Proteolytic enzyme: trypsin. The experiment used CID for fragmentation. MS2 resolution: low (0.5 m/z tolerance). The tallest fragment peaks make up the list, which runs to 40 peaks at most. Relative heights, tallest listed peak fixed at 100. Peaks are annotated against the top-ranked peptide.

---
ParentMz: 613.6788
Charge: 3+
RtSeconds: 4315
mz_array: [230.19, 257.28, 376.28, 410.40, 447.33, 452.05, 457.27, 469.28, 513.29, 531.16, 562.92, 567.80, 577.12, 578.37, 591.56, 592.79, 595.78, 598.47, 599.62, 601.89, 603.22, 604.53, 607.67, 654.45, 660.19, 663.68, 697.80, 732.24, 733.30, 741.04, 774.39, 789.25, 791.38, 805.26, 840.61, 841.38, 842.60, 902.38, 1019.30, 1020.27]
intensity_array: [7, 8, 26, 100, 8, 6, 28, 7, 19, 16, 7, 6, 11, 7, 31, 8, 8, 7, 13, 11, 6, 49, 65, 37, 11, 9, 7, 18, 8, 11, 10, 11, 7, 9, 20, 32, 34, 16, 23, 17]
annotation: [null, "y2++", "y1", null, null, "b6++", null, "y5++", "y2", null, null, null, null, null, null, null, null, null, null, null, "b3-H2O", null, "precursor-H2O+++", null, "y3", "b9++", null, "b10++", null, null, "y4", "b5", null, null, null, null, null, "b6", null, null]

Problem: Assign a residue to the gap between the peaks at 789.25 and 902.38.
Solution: The match is leucine or isoleucine (L/I): gap 113.13, residue mass 113.08.

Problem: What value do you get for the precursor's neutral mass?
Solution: The m/z less the proton mass (1.00728), all multiplied by 3, is 1838.015 Da.

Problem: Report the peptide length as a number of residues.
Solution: Residue count: 11.

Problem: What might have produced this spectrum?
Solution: (tmt)-YDLPALYNFHK(tmt)
Conf.: 99%

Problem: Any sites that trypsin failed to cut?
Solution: Zero.

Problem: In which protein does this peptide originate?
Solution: rRNA N(6)-adenosine-methyltransferase METTL5 (Mettl5, Q8K1A0), residues 184 to 194.

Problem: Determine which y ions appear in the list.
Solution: y1, y2, y3, y4 and y5.